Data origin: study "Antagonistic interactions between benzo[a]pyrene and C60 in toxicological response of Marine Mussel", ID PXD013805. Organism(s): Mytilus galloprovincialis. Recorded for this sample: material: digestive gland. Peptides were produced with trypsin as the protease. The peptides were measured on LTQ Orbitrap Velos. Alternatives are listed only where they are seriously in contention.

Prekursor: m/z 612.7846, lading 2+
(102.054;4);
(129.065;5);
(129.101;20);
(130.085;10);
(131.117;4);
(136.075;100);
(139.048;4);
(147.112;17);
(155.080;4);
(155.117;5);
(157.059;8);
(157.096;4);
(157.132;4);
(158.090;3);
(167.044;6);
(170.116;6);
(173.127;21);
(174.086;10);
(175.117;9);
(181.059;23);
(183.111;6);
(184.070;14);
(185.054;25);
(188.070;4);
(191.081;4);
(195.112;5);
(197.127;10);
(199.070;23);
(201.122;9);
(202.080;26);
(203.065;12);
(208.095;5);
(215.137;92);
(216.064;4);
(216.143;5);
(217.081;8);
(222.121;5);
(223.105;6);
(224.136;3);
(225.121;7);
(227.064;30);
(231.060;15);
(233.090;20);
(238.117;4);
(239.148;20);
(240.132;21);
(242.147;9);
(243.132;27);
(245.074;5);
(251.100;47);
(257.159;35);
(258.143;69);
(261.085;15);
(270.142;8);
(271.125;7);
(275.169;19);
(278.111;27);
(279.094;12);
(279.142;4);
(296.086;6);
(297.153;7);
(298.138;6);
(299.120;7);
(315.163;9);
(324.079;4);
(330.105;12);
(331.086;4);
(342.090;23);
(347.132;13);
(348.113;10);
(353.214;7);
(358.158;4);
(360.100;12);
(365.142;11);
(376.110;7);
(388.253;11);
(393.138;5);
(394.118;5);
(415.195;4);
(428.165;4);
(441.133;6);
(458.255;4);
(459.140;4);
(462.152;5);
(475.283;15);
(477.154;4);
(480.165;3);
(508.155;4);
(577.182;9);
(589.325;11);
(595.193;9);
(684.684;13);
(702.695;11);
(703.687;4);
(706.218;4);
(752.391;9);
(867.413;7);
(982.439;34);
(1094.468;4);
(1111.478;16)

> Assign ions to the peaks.
147.112,y1
275.169,y2
388.253,y3
475.283,y4
589.325,y5
752.391,y6
867.413,y7
982.439,y8
1111.478,y9
243.132,b2
358.158,b3
129.101,y1-H2O
130.085,y1-NH3
257.159,y2-H2O
258.143,y2-NH3
458.255,y4-NH3
225.121,b2-H2O
215.137,a2
297.153,internal NSL-H2O
315.163,internal NSL
342.090,internal EDD-H2O
347.132,internal YNS-H2O
360.100,internal EDD
365.142,internal YNS
393.138,internal DYN
394.118,internal DDY
480.165,internal DYNS
102.054,immonium E
136.075,immonium Y
216.143,a2 M+1

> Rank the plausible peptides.
IEDDYNSLQK
Confidence: confident

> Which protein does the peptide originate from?
Tropomyosin (P91958), residues 39 to 48 (shared; other genes: 1).